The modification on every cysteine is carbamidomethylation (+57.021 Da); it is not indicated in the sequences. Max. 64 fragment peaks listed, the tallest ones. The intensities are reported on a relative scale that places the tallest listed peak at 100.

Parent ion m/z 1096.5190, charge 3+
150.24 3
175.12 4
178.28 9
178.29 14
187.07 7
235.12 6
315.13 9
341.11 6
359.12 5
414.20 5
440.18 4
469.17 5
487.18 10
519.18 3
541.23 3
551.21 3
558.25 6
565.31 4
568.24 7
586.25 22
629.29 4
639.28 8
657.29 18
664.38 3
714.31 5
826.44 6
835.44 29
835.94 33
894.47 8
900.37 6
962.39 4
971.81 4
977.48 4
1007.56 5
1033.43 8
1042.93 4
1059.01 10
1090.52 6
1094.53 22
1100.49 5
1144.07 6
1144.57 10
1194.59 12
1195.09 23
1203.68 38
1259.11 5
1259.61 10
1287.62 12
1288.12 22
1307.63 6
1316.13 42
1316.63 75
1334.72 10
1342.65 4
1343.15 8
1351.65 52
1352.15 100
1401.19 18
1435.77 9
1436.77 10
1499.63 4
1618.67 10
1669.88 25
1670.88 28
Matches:
* GDGEQVAGGETVANW[Dioxidation]DPHTMPVITEVSGFVR: high, 85%
* none of these: very low, 15%
Molecular formula: C141H215N39O50S
Error: +4.6 ppm
Intensity explained: 93%
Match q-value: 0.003
From protein: DNA-directed RNA polymerase subunit beta' (rpoC, P0A8T8)
Location: 1006-1036
Species: Escherichia coli
Observed mass: 3286.535 Da
Order not shown by the fragments: G1-E4, N14-D16, P17-H18, P21-V22, T24-E25, S27-V30
Matched peaks:
y1+ 175.12
int GE 187.07
int PH 235.12
int GEQ 315.13
b4-H2O+ 341.11
b4+ 359.12
int GEQV 414.20
b5-H2O+ 469.17
b5+ 487.18
int ANW[Dioxidation]D 519.18
a6+ 558.25
y5+ 565.31
b6-H2O+ 568.24
b6+ 586.25
a7+ 629.29
b7-H2O+ 639.28
b7+ 657.29
y6+ 664.38
b8+ 714.31
y15-H2O++ 826.44
y15++ 835.44
y15++ iso1 835.94
y8+ 894.47
b10+ 900.37
y9+ 1007.56
b20++ 1042.93
y18++ 1059.01
parent-H2O+++ 1090.52
y19++ 1094.53
b12+ 1100.49
y20++ 1144.07
y20++ iso1 1144.57
y21++ 1194.59
y21++ iso1 1195.09
y11+ 1203.68
y22++ 1259.11
y22++ iso1 1259.61
y23++ 1287.62
y23++ iso1 1288.12
y24-NH3++ 1307.63
y24++ 1316.13
y24++ iso1 1316.63
y12+ 1334.72
y25-H2O++ 1342.65
y25-NH3++ 1343.15
y25++ 1351.65
y25++ iso1 1352.15
y26++ 1401.19
y13+ 1435.77
y13+ iso1 1436.77
b16+ 1618.67
y15+ 1669.88
y15+ iso1 1670.88

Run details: Biological source: Escherichia coli. Sample conditions: fraction: peptide SEC fraction 6. Protease for the digest: trypsin. Instrument: Orbitrap Fusion Lumos; fragmentation: HCD.